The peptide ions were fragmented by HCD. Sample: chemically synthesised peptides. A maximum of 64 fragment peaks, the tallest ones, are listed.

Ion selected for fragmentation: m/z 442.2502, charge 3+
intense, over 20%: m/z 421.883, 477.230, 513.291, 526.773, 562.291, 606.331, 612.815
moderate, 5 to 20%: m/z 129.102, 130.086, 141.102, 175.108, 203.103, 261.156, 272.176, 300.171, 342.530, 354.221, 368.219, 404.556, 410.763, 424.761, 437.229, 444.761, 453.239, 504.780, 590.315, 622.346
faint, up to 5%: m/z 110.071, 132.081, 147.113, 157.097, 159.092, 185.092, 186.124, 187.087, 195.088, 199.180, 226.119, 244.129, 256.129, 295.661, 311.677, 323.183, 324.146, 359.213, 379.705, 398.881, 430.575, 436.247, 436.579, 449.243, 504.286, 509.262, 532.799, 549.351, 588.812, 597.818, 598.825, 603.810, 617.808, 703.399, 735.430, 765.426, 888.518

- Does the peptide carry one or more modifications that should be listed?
  Nope.

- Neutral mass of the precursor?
  Applying (m/z − 1.00728) × 3 yields 1323.729 Da.

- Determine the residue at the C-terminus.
  Lysine, K.

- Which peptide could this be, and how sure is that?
  1) LWHGKIISENK, probability 0.99

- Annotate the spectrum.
  147.113: y1 +K
261.156: y2 +N
477.230: y4 +SE
590.315: y5 +I
295.661: y5++
703.399: y6 +I
888.518: y8 +GK
444.761: y8++
513.291: y9++ +H
342.530: y9+++
606.331: y10++ +W
404.556: y10+++
300.171: b2 +LW
437.229: b3 +H
622.346: b5 +GK
311.677: b5++
735.430: b6 +I
368.219: b6++
424.761: b7++ +I
532.799: b9++ +SE
129.102: y1-H2O
130.086: y1-NH3
244.129: y2-NH3
187.087: y3-NH3++
504.286: y9-H2O++
504.780: y9-NH3++
597.818: y10-NH3++
359.213: b6-H2O++
272.176: a2
436.247: p-H2O+++
436.579: p-NH3+++
186.124: internal GK
195.088: internal HG
323.183: internal HGK
324.146: internal WH
509.262: internal WHGK
110.071: H immonium
159.092: W immonium